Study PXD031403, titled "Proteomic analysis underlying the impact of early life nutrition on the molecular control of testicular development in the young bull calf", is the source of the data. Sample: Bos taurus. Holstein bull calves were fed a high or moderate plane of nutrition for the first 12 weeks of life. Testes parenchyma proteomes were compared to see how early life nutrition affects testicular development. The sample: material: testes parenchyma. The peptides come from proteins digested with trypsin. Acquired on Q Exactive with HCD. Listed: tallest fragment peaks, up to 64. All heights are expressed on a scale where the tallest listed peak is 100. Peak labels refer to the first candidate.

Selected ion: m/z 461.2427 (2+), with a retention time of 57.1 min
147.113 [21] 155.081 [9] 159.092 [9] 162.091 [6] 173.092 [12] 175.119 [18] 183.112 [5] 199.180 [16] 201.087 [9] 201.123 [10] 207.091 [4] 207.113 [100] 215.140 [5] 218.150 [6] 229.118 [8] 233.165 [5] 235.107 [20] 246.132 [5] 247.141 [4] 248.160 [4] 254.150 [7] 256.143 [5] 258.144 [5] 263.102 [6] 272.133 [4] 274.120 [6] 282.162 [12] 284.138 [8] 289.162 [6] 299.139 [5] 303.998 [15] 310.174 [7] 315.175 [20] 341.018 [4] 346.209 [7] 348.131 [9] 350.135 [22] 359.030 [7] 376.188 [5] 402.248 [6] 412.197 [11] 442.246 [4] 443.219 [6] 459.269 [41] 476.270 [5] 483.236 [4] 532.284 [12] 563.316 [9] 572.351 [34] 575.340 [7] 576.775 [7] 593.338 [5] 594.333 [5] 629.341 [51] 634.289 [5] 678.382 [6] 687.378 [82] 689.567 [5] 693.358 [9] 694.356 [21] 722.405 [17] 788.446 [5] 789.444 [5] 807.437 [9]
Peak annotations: y1 at 175.119; internal DL-CO at 201.123; a2 at 207.113; internal DL at 229.118; b2 at 235.107; internal FD at 263.102; y2-NH3 at 272.133; y2 at 289.162; b3 at 350.135; internal FDL at 376.188; y3 at 402.248; y4 at 459.269; y5 at 572.351; y6 at 687.378
Call: SFDLGINR
Reliability: 0.99
Formula: C40H64N12O13 | Monoisotopic mass: 920.4716 Da | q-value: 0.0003 | Protein: Glycerophosphocholine choline phosphodiesterase ENPP6 (ENPP6, F1N5C8) | Protein positions: 102-109 | Organism: Bos taurus